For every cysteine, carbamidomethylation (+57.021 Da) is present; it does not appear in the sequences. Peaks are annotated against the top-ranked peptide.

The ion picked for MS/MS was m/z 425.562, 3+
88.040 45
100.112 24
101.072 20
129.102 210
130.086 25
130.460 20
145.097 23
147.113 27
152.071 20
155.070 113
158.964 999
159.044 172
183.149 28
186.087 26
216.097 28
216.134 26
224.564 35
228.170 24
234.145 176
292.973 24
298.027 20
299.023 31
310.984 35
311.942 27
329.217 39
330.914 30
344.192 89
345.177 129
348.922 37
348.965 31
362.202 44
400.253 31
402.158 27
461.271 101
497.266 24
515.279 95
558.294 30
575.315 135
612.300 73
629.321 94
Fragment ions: 147.113 = y1 +K, 234.145 = y2 +S, 362.202 = y3 +Q, 461.271 = y4 +V, 575.315 = y5 +N, 228.170 = b2 +KV, 329.217 = b3 +T, 400.253 = b4 +A, 515.279 = b5 +D, 629.321 = b6 +N, 129.102 = y1-18, 130.086 = y1-17, 216.134 = y2-18, 344.192 = y3-18, 345.177 = y3-17, 558.294 = y5-17, 497.266 = b5-18, 612.300 = b6-17, 402.158 = internal TADN, 88.040 = imm D, 101.072 = imm Q
Assignment: KVTADNANVQSK - confident
Calculated monoisotopic mass: 1273.6626 Da; Matched intensity: 46%; Cleavages seen: 10 of 11; Residues whose order the peaks leave open: K1-V2

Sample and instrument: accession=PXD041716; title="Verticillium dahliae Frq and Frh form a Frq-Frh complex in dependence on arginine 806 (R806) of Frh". Taxonomy: Verticillium dahliae JR2. The sample: strain: JR2; material: mycelium; medium: simulated xylem medium; time: 2 days; extract: GFP pull-down eluate. Proteins were cut into peptides with trypsin. Analysis was carried out on Q Exactive HF. Fragment m/z values are singly charged equivalents where a charge could be assigned, and as recorded otherwise.